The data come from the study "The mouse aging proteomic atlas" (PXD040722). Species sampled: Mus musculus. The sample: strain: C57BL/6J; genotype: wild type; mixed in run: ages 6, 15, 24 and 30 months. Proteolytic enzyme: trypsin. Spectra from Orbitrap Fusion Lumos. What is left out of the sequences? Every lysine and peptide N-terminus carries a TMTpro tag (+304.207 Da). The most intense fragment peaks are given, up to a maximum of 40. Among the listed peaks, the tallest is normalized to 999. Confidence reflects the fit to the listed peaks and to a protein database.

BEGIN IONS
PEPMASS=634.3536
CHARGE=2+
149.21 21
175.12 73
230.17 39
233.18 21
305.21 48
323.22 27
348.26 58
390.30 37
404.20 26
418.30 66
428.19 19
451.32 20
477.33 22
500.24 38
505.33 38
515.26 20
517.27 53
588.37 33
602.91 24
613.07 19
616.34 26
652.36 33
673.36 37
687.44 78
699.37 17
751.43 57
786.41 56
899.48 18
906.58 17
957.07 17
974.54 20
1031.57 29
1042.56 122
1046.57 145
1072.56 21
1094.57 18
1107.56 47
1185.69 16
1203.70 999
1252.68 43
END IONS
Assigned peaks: y1 +R = 175.12; y5 = 517.27; y6 +V = 616.34; b1 +L = 418.30; b2 +S = 505.33; b3 +M[+15.9949] = 652.36; b4 +V = 751.43; y5-NH3 = 500.24; y7-CH4SO = 699.37; y8-CH4SO = 786.41; b3-CH4SO = 588.37; b4-CH4SO = 687.44; a1 = 390.30; a2 = 477.33; cleaved tag = 305.21
Potential peptides: {"LSM[+15.9949]VPSSAR": "99%"}
Chemical formula: C47[13C]7H95N13[15N]2O17S
Monoisotopic mass: 1266.6927 Da
Intensity explained: 27%
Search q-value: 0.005
Measured neutral mass: 1266.693 Da
Residues whose order the peaks leave open: P5-A8